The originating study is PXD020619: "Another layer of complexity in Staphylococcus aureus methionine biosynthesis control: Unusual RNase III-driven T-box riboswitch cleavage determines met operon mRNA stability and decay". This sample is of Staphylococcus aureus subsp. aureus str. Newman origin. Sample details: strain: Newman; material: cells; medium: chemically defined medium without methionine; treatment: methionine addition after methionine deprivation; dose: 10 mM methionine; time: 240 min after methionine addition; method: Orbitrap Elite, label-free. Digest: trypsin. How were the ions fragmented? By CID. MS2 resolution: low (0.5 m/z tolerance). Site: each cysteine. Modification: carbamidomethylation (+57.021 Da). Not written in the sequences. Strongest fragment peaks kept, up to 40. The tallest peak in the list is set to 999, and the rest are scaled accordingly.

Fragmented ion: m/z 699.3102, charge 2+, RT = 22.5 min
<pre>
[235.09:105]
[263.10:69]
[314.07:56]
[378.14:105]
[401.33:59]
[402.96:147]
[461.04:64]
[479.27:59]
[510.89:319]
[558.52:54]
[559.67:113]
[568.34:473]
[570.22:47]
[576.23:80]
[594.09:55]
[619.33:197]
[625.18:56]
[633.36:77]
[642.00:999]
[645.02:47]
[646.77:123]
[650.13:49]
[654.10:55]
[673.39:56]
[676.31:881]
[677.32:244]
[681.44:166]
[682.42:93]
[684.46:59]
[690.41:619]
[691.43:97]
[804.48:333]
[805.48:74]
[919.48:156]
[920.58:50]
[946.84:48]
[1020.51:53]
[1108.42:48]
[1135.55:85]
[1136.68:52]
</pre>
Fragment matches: 619.33 = y5 | 676.31 = y6 | 804.48 = y7 | 402.96 = y7^2 | 919.48 = y8 | 1020.51 = y9 | 510.89 = y9^2 | 1135.55 = y10 | 568.34 = y10^2 | 642.00 = y11^2 | 263.10 = b2 | 378.14 = b3 | 479.27 = b4 | 594.09 = b5 | 576.23 = b5-H2O | 235.09 = a2 | 690.41 = prec-H2O^2 | 677.32 = y6 M+1 | 805.48 = y7 M+1 | 920.58 = y8 M+1 | 1136.68 = y10 M+1
First choice: DFDTDKGGQCVR, probability 99%
Mods: only the fixed ones | Chemical formula: C56H88N18O22S | Precursor error: +1.2 ppm | Explained intensity: 79% | Backbone bonds with an ion: 7 of 11 | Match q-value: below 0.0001 | From protein: Molybdenum cofactor biosynthesis protein B (moaB, A0A0H3K9Z2) | Protein positions: 25-36 | Species: Staphylococcus aureus | Measured neutral mass: 1396.606 Da | Order not fixed by the main ion series: G8-R12